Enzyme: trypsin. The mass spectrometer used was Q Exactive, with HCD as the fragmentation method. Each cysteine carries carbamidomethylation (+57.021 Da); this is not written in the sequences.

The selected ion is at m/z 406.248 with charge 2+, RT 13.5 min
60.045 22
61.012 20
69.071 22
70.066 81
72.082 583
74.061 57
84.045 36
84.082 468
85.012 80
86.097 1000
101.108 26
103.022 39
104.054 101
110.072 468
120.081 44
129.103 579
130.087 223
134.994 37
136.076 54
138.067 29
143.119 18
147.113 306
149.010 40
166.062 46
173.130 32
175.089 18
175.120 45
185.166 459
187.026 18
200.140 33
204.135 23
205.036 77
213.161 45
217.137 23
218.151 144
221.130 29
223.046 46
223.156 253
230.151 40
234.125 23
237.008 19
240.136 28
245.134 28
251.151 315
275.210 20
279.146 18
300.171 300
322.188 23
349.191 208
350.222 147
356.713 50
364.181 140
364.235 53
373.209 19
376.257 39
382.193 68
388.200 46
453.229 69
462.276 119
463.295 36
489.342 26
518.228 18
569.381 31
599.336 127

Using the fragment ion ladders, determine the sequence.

With a charge of 2+, the precursor at m/z 406.248 amounts to 810.481 Da as a neutral molecule.

y fragments, read from the C-terminus, starting with one water and one proton (19.018):
y1 147.113: +128.095 = K
y2 218.151: +71.038 = A
y3 349.191: +131.040 = M
y4 462.276: +113.085 = L/I
y5 599.336: +137.060 = H
Mass difference, last y ion to MH+: 212.15 = possibly L/I + V

b-ion ladder, read starting at the N-terminus, from a single proton (1.007):
b2 213.161: +212.154 = possibly L/I + V
b3 350.222: +137.061 = H

The steps fix {212.154}HLMAK, where a mass stands for residues that they leave open. Mass does not tell L from I, so L stands for either.

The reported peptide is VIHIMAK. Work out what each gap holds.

212.154: VI, 212.152 by calculation
Whole peptide: calculated 810.479 Da, measured 810.481.

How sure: near certain, 99%
Assigned peaks:
ion	m/z
y1	147.113
y2	218.151
y3	349.191
y4	462.276
y5	599.336
y5²⁺	300.171
y6²⁺	356.713
b2	213.161
b3	350.222
y1-H2O	129.103
y1-NH3	130.087
y2-H2O	200.140
a2	185.166
int. IM-CO	217.137
int. IH-CO	223.156
int. IM	245.134
int. IH	251.151
int. IHI	364.235
int. HIM	382.193
int. HIMA	453.229
immonium V	72.082
immonium K-NH3	84.082
immonium L/I	86.097
immonium K	101.108
immonium M	104.054
immonium H	110.072